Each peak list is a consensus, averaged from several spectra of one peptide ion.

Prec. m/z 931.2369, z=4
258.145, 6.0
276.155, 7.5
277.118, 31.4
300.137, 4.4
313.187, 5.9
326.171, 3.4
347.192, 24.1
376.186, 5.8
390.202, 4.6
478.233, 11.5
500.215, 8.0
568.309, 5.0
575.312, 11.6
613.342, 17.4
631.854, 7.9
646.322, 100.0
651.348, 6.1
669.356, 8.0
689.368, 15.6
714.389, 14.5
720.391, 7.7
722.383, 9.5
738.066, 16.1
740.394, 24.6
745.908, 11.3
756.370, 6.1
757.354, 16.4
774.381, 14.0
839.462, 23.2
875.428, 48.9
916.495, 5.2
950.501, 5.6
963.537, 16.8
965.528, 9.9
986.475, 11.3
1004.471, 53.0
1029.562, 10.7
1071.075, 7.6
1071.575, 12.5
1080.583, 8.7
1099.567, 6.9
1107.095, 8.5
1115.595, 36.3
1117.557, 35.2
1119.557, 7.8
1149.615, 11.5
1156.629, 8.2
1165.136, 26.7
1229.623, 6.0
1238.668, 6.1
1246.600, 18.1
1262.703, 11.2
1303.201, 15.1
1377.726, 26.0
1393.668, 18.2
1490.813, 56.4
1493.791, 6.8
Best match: IAQSGRPGPVWIDIPKDVQTAVFEIETQPAMAEK [99%]
Modifications: none; Formula: C167H265N43O51S; Share of listed intensity explained: 84%; Bond coverage: 21 of 33
Peaks accounted for:
| m/z | ion |
|---|---|
| 276.155 | y2 |
| 347.192 | y3 |
| 478.233 | y4 |
| 646.322 | y6 |
| 774.381 | y7 |
| 875.428 | y8 |
| 1004.471 | y9 |
| 1117.557 | y10 |
| 1246.600 | y11 |
| 1393.668 | y12 |
| 313.187 | b3 |
| 613.342 | b6 |
| 963.537 | b10 |
| 1149.615 | b11 |
| 575.312 | b11^2+ |
| 1262.703 | b12 |
| 631.854 | b12^2+ |
| 1377.726 | b13 |
| 689.368 | b13^2+ |
| 1490.813 | b14 |
| 745.908 | b14^2+ |
| 965.528 | b18^2+ |
| 1029.562 | b19^2+ |
| 720.391 | b20^3+ |
| 1115.595 | b21^2+ |
| 1165.136 | b22^2+ |
| 1238.668 | b23^2+ |
| 1303.201 | b24^2+ |
| 258.145 | y2-H2O |
| 756.370 | y7-H2O |
| 757.354 | y7-NH3 |
| 1071.075 | b20-H2O^2+ |
| 1071.575 | b20-NH3^2+ |
| 1107.095 | b21-NH3^2+ |
| 1156.629 | b22-NH3^2+ |
| 277.118 | internal FE |
| 300.137 | internal PAM |
| 326.171 | internal DIP |
| 376.186 | internal VFE |
| 390.202 | internal FEI |
| 500.215 | internal PAMAE |
| 568.309 | internal PKDVQ |
| 669.356 | internal PKDVQT |

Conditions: Organism(s): Escherichia coli. Method used for fragmentation: HCD.